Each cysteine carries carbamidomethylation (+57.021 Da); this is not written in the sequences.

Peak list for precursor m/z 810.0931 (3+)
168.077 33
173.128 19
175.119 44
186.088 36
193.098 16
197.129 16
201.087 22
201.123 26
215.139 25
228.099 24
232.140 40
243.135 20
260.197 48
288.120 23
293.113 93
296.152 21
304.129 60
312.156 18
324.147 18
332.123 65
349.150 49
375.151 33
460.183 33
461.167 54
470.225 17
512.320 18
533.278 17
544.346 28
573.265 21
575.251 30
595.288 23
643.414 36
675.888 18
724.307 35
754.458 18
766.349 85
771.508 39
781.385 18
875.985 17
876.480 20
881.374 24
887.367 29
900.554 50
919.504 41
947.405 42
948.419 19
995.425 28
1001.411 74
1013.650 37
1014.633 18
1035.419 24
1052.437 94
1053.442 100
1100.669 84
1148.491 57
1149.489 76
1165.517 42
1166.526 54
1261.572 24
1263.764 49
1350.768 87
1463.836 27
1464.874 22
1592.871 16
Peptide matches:
1) QGYELSSAELSYSLEKVNGIIK	0.99
Mods: none
Formula: C108H174N26O37
Calculated monoisotopic mass: 2427.2533 Da
Intensity explained: 48%
Bonds covered: 14 of 21
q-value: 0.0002
Source protein: VWFD domain-containing protein (DPMN_105036, A0A9D4H8U5)
Protein positions: 372-393
Taxon: Dreissena polymorpha
Fragment ions:
168.08	b_2-H2O
173.13	int. LS-CO
186.09	b_2
201.09	int. AE
201.12	int. LS
215.14	int. EL-CO
243.14	int. EL
260.20	y_2
288.12	int. SAE
293.11	int. YE
332.12	b_3-NH3
349.15	b_3
375.15	int. SSAE
460.18	b_4-H2O
461.17	b_4-NH3
544.35	y_5
573.27	b_5-H2O
643.41	y_6
675.89	y_12²⁺
771.51	y_7
875.99	y_16²⁺
876.48	y_16²⁺ iso1
900.55	y_8
919.50	y_17²⁺
947.41	b_9-H2O
1013.65	y_9
1100.67	y_10
1350.77	y_12
1463.84	y_13
1592.87	y_14
Looks chimeric with: HWNDIGYNFLIGNDGNAYEGR (3+), giving y_1 175.12, y_2 232.14, b_2 324.15, y_5 595.29, y_7 766.35, y_8 881.37, y_9 995.43, y_10 1052.44, y_11 1165.52

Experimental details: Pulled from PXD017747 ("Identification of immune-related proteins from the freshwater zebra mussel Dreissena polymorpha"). The biological source of the sample is Dreissena polymorpha. The digestion used trypsin. Analysis was carried out on Q Exactive HF.